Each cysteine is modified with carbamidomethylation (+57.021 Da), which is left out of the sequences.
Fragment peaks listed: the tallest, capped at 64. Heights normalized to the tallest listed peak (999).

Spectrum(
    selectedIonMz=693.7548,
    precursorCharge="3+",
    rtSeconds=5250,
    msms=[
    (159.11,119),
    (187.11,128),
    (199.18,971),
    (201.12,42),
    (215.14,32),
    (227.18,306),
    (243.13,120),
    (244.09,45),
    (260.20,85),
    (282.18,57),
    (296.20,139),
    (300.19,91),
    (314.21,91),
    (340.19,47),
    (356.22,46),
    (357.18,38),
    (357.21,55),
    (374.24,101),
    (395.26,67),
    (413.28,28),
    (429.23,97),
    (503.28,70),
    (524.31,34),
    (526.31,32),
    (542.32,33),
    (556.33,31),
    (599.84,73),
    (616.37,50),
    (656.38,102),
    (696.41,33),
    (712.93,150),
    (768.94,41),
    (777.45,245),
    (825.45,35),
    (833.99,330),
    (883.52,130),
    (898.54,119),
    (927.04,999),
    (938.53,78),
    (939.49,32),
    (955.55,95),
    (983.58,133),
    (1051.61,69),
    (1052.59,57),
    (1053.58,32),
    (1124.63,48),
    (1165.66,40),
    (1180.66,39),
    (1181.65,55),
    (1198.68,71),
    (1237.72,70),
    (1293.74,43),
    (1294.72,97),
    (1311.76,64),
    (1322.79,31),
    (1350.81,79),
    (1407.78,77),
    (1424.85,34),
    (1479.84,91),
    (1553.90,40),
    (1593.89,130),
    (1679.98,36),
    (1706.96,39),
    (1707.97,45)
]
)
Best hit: IISVLEILSRPEIIENIK [99%]
PTMs: none
Calculated monoisotopic mass: 2078.2351 Da
Error: +3.6 ppm
Bonds covered: 15 of 17
Source protein: RING-type domain-containing protein (EHI_193090, C4M9B1)
Species: Entamoeba histolytica
Neutral mass: 2078.243 Da
Stretches of unproven order: P11-E12, I17-K18
Peaks accounted for: {"159.11": "internal SV-CO", "187.11": "internal SV", "199.18": "a2", "201.12": "internal IS", "215.14": "internal LE-CO", "227.18": "b2", "243.13": "internal LE", "244.09": "internal EN", "260.20": "y2", "282.18": "internal ISV-H2O", "296.20": "b3-H2O", "300.19": "internal ISV", "314.21": "b3", "340.19": "internal PEI", "356.22": "internal LEI", "357.18": "internal IEN", "357.21": "y3-NH3", "374.24": "y3", "395.26": "b4-H2O", "413.28": "b4", "429.23": "internal SVLE", "503.28": "y4", "556.33": "y9++", "599.84": "y10++", "616.37": "y5", "656.38": "y11++", "712.93": "y12++", "768.94": "y13-NH3++", "777.45": "y13++", "833.99": "y14++", "883.52": "y15++", "927.04": "y16++", "955.55": "y8", "983.58": "y17++", "1180.66": "y10-H2O", "1181.65": "y10-NH3", "1198.68": "y10", "1311.76": "y11", "1350.81": "b12", "1424.85": "y12", "1553.90": "y13"}

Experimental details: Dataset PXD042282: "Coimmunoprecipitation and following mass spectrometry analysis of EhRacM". Sample from Entamoeba histolytica HM-1:IMSS. Sample details: strain: HM-1:IMSS; material: trophozoites; genotype: HA-EhRacM overexpression; treatment: DSP crosslinking; medium: BIS medium; extract: anti-HA co-immunoprecipitation eluate. Enzyme used for proteolysis: trypsin. MS used: Orbitrap Fusion Lumos.